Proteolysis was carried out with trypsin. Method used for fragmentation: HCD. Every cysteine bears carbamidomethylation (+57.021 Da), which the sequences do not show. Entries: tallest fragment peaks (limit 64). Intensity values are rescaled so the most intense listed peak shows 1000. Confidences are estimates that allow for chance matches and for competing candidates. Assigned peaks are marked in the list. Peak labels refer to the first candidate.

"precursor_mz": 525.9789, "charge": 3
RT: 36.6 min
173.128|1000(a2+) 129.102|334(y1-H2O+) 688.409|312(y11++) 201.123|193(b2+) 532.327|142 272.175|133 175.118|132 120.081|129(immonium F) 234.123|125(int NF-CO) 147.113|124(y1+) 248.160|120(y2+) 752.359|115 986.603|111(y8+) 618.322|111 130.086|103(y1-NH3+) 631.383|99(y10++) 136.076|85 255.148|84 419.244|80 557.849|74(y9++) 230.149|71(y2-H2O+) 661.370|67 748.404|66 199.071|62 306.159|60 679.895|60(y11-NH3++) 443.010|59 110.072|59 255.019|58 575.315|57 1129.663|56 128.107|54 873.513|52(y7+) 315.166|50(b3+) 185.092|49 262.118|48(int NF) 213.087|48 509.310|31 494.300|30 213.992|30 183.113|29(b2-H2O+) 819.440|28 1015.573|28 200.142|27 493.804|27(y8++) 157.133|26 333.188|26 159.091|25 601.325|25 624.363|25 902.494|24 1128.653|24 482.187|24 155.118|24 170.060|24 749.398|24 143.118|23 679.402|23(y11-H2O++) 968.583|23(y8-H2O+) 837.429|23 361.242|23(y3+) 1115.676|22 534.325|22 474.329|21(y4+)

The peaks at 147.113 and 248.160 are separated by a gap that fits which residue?
The step is 101.047; threonine (T) has residue mass 101.048 and matches it.

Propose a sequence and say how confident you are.
TVNFKINRELLTK
Assignment confidence: 99%
Close rivals: none found

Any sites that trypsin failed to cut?
2, after K5 and R8.

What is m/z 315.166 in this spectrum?
m/z 315.166 represents b3+, namely the first 3 residues (TVN), charge 1+.